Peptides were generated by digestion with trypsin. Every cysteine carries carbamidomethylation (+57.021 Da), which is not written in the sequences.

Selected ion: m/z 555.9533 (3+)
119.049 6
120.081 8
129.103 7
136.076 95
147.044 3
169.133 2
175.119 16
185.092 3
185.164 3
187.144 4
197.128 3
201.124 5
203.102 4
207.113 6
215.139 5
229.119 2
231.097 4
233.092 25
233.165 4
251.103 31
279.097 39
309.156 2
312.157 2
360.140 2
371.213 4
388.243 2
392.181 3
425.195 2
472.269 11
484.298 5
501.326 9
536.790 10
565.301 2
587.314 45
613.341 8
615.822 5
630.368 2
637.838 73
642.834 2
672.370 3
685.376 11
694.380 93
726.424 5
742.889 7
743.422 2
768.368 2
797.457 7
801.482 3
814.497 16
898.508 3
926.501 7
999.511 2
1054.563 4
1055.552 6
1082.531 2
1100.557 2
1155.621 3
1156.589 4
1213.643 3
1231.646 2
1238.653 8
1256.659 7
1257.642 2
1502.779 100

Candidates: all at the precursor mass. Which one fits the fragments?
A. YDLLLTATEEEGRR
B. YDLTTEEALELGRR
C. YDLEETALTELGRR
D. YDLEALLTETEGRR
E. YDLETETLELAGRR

B, that is, YDLTTEEALELGRR.

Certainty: very high
Annotated peaks: imm. Y = 136.076; y1 = 175.119; internal TT-H2O = 185.092; internal LT-CO = 187.144; internal LT-H2O = 197.128; internal DL-CO = 201.124; internal TT = 203.102; internal LT = 215.139; internal DL = 229.119; internal TE = 231.097; a2 = 251.103; b2 = 279.097; internal TEE = 360.140; y3-NH3 = 371.213; y3 = 388.243; b3 = 392.181; y8 2+ = 472.269; y4-NH3 = 484.298; y4 = 501.326; y9 2+ = 536.790; y10 2+ = 587.314; y5-NH3 = 613.341; y5 = 630.368; y11 2+ = 637.838; y12-H2O 2+ = 685.376; y12 2+ = 694.380; y6-NH3 = 726.424; y13-H2O 2+ = 742.889; y7-NH3 = 797.457; y8-NH3 = 926.501; y9-H2O = 1054.563; y9-NH3 = 1055.552; y10-H2O = 1155.621; y10-NH3 = 1156.589; y11-H2O = 1256.659; y11-NH3 = 1257.642; y13 = 1502.779